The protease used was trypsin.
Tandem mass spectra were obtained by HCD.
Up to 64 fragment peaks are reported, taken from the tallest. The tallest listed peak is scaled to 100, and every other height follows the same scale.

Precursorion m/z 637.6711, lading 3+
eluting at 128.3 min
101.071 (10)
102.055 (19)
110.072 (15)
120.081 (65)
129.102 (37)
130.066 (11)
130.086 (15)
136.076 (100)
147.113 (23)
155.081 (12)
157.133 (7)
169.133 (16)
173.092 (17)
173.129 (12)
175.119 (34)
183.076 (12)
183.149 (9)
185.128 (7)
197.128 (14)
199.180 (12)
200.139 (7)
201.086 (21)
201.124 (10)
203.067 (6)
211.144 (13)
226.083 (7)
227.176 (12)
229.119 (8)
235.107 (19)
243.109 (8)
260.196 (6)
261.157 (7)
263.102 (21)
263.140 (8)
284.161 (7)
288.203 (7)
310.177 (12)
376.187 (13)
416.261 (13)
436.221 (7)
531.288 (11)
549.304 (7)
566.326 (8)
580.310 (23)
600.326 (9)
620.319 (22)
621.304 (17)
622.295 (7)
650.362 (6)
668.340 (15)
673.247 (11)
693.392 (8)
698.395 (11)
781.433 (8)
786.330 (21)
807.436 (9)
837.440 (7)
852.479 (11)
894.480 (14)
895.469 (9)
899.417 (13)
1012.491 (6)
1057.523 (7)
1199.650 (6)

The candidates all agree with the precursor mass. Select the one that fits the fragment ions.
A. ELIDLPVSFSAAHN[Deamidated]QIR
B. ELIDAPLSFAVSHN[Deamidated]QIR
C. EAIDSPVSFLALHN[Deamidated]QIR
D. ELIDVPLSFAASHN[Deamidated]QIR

C, namely EAIDSPVSFLALHN[Deamidated]QIR.

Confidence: 95%
Fragment ions:
101.071: immonium Q
102.055: a1
110.072: immonium H
120.081: immonium F
173.092: a2
175.119: y1
183.076: b2-H2O
201.086: b2
284.161: int. SPV
288.203: y2
416.261: y3
531.288: y4
600.326: y10²⁺
668.340: y5
698.395: y12²⁺
781.433: y6
852.479: y7
1199.650: y10